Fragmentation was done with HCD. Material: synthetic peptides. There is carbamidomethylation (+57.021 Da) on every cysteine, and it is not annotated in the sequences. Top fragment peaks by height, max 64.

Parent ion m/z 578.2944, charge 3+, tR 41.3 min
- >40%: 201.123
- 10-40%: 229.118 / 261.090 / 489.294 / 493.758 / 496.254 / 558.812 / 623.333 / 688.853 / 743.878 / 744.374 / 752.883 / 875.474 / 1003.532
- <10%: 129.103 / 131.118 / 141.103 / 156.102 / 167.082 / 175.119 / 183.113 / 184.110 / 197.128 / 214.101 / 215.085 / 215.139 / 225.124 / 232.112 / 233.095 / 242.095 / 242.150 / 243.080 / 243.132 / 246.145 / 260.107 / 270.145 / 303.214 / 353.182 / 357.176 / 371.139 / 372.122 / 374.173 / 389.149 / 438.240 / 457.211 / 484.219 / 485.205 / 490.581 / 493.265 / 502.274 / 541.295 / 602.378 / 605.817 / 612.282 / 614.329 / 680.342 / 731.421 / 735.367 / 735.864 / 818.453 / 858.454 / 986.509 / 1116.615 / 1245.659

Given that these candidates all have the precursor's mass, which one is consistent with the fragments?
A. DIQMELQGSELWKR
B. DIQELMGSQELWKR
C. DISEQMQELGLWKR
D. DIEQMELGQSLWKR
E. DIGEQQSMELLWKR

A

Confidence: confident, 99%
Labelled peaks: y1+ = 175.119, a2+ = 201.123, int(EL-CO) = 215.139, int(EL-H2O) = 225.124, b2+ = 229.118, int(QM-CO) = 232.112, int(ME-CO) = 233.095, int(IQ) = 242.150, int(ME-H2O) = 243.080, int(EL) = 243.132, int(QM) = 260.107, int(ME) = 261.090, y2+ = 303.214, b3+ = 357.176, int(QME-H2O) = 371.139, int(MEL) = 374.173, int(QME) = 389.149, y7++ = 438.240, y3+ = 489.294, y8-H2O++ = 493.265, y8-NH3++ = 493.758, y8++ = 502.274, y9++ = 558.812, y4+ = 602.378, y10-H2O++ = 614.329, y10++ = 623.333, y11-NH3++ = 680.342, y11++ = 688.853, y5+ = 731.421, y12-H2O++ = 743.878, y12-NH3++ = 744.374, y12++ = 752.883, y6+ = 818.453, y7-NH3+ = 858.454, y7+ = 875.474, y8-NH3+ = 986.509, y8+ = 1003.532, y9+ = 1116.615, y10+ = 1245.659